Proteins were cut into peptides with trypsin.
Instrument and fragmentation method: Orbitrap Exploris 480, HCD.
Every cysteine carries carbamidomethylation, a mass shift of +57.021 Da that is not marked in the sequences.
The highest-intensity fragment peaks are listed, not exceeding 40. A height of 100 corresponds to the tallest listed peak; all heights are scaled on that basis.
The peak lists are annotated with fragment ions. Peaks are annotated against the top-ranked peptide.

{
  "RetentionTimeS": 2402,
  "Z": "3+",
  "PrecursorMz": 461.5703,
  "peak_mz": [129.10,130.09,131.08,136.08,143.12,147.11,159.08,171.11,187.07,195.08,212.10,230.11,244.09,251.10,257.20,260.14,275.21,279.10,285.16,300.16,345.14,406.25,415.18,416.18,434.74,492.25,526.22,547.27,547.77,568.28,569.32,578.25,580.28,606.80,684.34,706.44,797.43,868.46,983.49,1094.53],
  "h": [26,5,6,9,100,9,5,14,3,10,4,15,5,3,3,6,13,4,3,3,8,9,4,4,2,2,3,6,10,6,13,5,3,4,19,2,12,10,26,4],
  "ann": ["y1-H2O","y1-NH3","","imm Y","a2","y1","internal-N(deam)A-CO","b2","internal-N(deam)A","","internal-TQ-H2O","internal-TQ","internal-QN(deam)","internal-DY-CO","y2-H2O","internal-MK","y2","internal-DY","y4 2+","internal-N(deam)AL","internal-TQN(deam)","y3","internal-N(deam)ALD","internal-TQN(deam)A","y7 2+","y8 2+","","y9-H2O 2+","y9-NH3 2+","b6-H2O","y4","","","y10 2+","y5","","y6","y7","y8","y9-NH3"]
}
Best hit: GITQN(deam)ALDYMKK (confidence 99%)
Theoretical neutral mass: 1381.6912 Da